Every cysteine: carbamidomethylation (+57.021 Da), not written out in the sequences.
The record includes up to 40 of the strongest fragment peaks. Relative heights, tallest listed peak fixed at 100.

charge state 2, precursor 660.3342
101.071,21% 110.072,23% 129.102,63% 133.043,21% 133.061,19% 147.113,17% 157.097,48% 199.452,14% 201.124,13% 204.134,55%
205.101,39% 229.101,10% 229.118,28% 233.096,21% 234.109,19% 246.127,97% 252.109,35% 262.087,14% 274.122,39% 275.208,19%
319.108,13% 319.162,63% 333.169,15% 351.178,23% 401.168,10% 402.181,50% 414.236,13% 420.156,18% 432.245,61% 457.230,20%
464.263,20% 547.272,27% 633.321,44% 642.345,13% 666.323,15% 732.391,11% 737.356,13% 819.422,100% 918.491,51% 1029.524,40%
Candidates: {"CLQVSVGADDKK": "99%"}
Modified residues: only the fixed ones
Elemental formula: C54H94N16O20S
Precursor error: -0.9 ppm
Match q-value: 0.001
Observed mass: 1318.654 Da
Order not fixed by the main ion series: C1-L2, G7-D10
Peak assignments: 101.07 [imm Q], 129.10 [y1-H2O+], 133.04 [a1+], 147.11 [y1+], 246.13 [a2+], 274.12 [b2+], 275.21 [y2+], 402.18 [b3+], 414.24 [int(QVSV)], 633.32 [y6+], 732.39 [y7+], 819.42 [y8+], 918.49 [y9+], 1029.52 [y10-NH3+]

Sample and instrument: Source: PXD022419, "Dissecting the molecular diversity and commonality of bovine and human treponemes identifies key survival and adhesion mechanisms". Experimental condition: organism: Treponema phagedenis; material: cell pellet. Digestion enzyme: trypsin. Spectra from Q Exactive.